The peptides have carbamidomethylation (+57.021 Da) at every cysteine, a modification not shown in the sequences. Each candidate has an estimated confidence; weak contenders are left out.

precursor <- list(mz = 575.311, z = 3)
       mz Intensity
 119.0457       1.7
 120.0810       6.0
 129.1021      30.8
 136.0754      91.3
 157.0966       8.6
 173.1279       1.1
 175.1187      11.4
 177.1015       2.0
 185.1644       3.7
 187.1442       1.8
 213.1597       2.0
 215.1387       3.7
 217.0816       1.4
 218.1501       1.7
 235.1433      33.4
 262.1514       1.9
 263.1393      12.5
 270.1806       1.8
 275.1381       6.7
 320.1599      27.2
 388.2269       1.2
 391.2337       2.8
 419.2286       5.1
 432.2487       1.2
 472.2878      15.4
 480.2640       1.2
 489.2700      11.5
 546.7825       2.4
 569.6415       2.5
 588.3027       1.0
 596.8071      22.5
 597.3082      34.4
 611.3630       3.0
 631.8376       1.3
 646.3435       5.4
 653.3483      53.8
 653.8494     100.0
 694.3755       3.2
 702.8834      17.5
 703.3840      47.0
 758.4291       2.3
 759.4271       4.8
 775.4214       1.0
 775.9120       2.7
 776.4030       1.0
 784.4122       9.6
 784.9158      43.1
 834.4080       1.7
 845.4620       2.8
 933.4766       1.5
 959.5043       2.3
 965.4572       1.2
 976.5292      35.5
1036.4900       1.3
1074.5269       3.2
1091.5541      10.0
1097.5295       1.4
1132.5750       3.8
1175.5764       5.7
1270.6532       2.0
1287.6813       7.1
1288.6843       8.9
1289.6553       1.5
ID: GVYVLTDNSFRPLSR (0.99)
PTMs: none | Chemical formula: C77H122N22O23 | Intensity explained: 61% | Protein's organism: Sordaria macrospora
Identified fragments: {"120.0810": "immonium F", "129.1021": "a2", "136.0754": "immonium Y", "157.0966": "b2", "175.1187": "y1", "185.1644": "int(VL-CO)", "187.1442": "int(LT-CO)", "213.1597": "int(VL)", "215.1387": "int(LT)", "217.0816": "int(TD)", "235.1433": "int(VY-CO)", "262.1514": "y2", "263.1393": "int(VY)", "320.1599": "b3", "388.2269": "y6++", "391.2337": "a4", "419.2286": "b4", "472.2878": "y4", "596.8071": "y10++", "611.3630": "y5-NH3", "653.3483": "y11++", "694.3755": "y12-NH3++", "702.8834": "y12++", "758.4291": "y6-NH3", "784.4122": "y13++", "845.4620": "y7-NH3", "959.5043": "y8-NH3", "976.5292": "y8", "1074.5269": "y9-NH3", "1091.5541": "y9", "1175.5764": "y10-NH3", "1287.6813": "y11-H2O", "1288.6843": "y11-H2O isotope"}

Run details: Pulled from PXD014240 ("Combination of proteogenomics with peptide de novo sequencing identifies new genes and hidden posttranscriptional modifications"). Derived from Sordaria macrospora. Conditions of this sample: strain: R19027 (wild type); genotype: wild type; genome: PRJNA391581; material: mycelium; time: 7 days; medium: BMM liquid medium; method: trypsin digestion, pH 8. Protease: trypsin.